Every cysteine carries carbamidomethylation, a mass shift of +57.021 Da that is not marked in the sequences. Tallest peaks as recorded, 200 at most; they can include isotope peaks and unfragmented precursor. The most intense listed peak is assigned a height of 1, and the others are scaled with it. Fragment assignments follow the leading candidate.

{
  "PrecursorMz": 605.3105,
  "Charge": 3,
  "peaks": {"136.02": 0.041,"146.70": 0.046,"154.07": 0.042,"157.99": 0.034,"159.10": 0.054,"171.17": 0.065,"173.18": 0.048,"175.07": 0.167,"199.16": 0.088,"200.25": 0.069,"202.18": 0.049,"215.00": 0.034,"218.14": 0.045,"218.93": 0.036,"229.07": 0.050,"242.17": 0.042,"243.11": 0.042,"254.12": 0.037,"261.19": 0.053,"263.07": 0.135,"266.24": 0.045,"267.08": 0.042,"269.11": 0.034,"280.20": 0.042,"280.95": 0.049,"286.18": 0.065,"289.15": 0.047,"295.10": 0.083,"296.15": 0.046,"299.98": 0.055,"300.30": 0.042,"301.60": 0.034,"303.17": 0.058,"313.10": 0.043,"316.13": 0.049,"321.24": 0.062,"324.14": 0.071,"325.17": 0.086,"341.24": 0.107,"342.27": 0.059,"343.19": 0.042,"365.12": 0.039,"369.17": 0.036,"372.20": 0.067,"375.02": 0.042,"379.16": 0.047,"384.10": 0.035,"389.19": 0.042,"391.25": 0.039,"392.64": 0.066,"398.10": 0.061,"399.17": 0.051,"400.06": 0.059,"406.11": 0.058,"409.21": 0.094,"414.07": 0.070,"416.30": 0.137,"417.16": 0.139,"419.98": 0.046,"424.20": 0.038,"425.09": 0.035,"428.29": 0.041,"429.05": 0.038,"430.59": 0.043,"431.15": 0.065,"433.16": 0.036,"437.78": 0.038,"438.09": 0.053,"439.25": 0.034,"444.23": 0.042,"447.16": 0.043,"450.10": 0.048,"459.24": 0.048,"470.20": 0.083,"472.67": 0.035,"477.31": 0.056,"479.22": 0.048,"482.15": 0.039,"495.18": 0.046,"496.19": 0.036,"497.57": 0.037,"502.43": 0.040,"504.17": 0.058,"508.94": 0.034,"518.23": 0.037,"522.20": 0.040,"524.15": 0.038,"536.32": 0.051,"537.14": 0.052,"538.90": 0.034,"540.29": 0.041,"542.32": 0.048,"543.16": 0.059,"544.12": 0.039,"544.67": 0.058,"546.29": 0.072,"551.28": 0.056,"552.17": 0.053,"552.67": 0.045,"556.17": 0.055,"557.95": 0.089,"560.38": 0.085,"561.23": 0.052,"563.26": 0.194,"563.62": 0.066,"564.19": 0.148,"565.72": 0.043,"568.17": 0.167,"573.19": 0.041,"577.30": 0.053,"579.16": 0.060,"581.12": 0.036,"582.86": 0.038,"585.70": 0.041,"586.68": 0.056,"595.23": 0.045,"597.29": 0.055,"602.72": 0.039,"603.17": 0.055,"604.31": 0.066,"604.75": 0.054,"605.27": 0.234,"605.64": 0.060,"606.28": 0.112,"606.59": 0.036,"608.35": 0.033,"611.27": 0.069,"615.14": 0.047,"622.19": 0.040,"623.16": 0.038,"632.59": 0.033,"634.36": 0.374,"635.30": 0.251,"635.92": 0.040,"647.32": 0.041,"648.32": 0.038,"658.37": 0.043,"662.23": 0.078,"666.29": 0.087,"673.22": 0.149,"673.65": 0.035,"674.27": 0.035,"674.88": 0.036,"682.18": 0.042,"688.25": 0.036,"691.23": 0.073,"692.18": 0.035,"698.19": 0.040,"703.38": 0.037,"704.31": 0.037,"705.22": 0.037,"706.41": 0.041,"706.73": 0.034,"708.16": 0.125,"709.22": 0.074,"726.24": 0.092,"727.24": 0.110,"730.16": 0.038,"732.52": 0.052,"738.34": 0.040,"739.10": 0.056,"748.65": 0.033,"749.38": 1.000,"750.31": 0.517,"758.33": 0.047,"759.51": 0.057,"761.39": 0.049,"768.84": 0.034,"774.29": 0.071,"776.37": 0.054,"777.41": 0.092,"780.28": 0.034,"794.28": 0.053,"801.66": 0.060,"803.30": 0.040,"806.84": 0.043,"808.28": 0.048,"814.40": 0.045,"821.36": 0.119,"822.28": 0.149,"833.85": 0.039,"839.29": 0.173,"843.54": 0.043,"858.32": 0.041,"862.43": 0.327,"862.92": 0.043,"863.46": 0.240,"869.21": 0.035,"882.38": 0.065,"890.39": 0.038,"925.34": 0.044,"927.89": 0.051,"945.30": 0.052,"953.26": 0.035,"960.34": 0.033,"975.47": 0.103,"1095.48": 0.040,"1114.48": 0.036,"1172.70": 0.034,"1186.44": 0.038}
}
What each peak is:
- 175.07: y1
- 303.17: y2
- 416.30: y3
- 563.26: y4
- 634.36: y5
- 749.38: y6
- 862.43: y7
- 975.47: y8
- 295.10: b2
- 409.21: b3
- 597.29: b5
- 726.24: b6
- 839.29: b7
- 708.16: b6-H2O
- 822.28: b7-NH3
- 750.31: y6 M+1
Leading candidate: M[+15.9949]FNSTELLIDAFIQR - almost certain
Chemical formula: C81H128N20O25S
Intensity explained: 26%
Bonds covered: 12 of 14
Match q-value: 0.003
Observed mass: 1812.910 Da
Residues the ladder does not order: M1-F2, S4-T5

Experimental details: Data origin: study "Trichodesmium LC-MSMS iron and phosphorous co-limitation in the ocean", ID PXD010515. The sample derives from Trichodesmium erythraeum IMS101. Proteolytic enzyme: trypsin. The peptides were measured on Orbitrap Fusion. Expect fragment mass errors of up to 0.5 m/z.